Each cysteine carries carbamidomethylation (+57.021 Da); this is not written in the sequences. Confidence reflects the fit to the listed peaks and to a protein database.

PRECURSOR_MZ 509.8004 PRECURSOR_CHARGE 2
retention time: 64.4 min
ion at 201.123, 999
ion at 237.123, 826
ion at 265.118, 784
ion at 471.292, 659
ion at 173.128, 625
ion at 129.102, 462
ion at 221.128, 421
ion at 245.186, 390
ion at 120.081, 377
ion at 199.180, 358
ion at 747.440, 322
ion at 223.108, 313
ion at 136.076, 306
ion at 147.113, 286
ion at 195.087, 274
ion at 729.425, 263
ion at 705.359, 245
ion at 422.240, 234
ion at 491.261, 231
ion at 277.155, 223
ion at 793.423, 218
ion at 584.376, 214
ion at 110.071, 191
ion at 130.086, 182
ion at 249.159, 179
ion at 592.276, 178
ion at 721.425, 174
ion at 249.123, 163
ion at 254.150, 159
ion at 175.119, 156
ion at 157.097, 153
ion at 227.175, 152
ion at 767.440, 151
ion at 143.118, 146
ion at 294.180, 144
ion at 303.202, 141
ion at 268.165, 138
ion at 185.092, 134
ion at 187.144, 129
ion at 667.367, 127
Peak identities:
m/z 147.113: y1
m/z 303.202: y3
m/z 471.292: y5
m/z 584.376: y6
m/z 747.440: y7
m/z 129.102: y1-H2O
m/z 130.086: y1-NH3
m/z 254.150: b3-H2O
m/z 136.076: immonium Y
Hits:
1. ASIYIPAVGK: 0.99
Elemental formula: C48H79N11O13
Explained intensity: 23%
Cleavages seen: 5 of 9
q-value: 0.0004
From protein: Methylenetetrahydrofolate dehydrogenase (Nad ) (A0A0F7SYS6)
Order taken from the database: A1-I3, P6-A7, V8-G9

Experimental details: Species: Phaffia rhodozyma. The digestion used trypsin. The spectra come from Q Exactive HF-X, and fragmentation was by HCD.